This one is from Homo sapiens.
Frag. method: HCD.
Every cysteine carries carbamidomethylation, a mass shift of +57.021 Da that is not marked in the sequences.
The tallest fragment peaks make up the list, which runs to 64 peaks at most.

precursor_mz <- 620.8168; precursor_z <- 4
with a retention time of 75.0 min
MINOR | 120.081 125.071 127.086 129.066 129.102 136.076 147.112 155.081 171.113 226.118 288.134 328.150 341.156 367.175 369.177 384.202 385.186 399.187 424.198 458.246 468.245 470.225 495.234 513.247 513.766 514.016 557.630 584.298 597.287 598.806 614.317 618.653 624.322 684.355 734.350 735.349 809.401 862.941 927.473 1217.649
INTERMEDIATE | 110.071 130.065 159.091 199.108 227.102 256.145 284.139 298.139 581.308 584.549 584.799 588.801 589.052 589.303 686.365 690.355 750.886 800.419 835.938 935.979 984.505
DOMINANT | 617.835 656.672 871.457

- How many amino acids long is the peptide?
  The peptide is 22 residues long.

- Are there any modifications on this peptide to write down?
  No, none.

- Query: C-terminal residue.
  Glutamate (E)

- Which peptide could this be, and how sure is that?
  AGPWTPEAAVEHPEAVRQLHRE (prob. 0.99)

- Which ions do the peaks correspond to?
  656.672 [y17^3], 871.457 [y15^2], 617.835 [y10^2], 686.365 [y11^2], 750.886 [y12^2], 835.938 [y14^2], 690.355 [y18^3], 800.419 [y13^2], 284.139 [internal-PW], 256.145 [internal-PW-28], 227.102 [internal-PE], 935.979 [y16^2], 199.108 [internal-TP], 589.052 [y20^4 13C], 984.505 [y17^2], 110.071 [H immonium], 589.303 [y20^4 13C2], 298.139 [internal-PEA], 159.091 [W immonium], 581.308 [y15^3], 588.801 [y20^4], 385.186 [internal-PWT], 369.177 [internal-PEAA], 226.118 [b3], 155.081 [internal-GP], 127.086 [internal-GP-28], 495.234 [b5-18], 171.113 [internal-AV], 367.175 [internal-PWT-18], 468.245 [internal-PEAAV], 862.941 [y15-17^2], 557.630 [y14^3], 624.322 [y16^3], 597.287 [internal-PEAAVE], 927.473 [y16-17^2], 513.247 [b5], 328.150 [internal-TPE], 288.134 [internal-WT], 424.198 [y3-17], 129.066 [b2], 399.187 [internal-TPEA]